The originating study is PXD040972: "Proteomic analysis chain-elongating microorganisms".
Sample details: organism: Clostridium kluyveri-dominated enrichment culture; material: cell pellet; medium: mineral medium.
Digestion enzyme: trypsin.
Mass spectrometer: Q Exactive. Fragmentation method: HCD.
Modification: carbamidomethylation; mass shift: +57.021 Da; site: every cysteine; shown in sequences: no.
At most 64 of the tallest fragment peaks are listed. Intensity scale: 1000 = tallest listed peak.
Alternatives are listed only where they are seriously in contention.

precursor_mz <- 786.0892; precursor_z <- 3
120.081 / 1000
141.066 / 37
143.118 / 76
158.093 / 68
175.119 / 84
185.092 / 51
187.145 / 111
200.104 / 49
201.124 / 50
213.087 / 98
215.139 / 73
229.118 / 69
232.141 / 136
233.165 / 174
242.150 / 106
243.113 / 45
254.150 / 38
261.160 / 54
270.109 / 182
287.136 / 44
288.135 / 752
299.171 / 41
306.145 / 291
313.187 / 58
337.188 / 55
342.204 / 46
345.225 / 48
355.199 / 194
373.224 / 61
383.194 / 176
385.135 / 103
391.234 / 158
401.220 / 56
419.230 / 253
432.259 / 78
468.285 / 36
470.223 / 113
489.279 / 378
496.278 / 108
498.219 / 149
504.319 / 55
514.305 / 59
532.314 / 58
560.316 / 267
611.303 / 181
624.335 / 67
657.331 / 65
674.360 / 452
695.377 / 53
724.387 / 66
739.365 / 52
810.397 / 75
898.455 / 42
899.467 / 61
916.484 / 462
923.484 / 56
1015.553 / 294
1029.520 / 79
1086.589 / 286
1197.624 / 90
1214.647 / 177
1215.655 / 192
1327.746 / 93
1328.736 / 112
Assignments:
- imm. F, 120.08
- b3-H2O+, 288.14
- y9+, 916.48
- y7+, 674.36
- y5+, 489.28
- y10+, 1015.55
- b3+, 306.15
- y11+, 1086.59
- y6+, 560.32
- b4+, 419.23
- y12+ 13C, 1215.66
- PDG internal, 270.11
- y12+, 1214.65
- PDGI internal, 383.19
- FI-CO internal, 233.17
- a4+, 391.23
- y2+, 232.14
- PDGII internal, 496.28
- IQ internal, 242.15
- DPDG internal, 385.14
- DP internal, 213.09
- y13+, 1327.75
- y12-NH3+, 1197.62
- y1+, 175.12
- b10+, 1029.52
- y4+, 432.26
- ID internal, 229.12
- y1-NH3+, 158.09
- PDGIIQ internal, 624.34
- y7-NH3+, 657.33
- y9-NH3+, 899.47
- b5-H2O+, 514.31
- b5+, 532.31
- IQA internal, 313.19
- b4-H2O+, 401.22
- a5+, 504.32
- FI internal, 261.16
- DP-CO internal, 185.09
- SI internal, 201.12
- QA internal, 200.10
- y3+, 345.23
- IID internal, 342.20
- QAV internal, 299.17
- b2-H2O+, 141.07
Best candidate: GTFIIDPDGIIQAVEINAGSIGR
Confidence: very high
PTMs: none
Mass error: +1.0 ppm
Intensity explained: 82%
Bonds covered: 15 of 22
Measured neutral mass: 2355.246 Da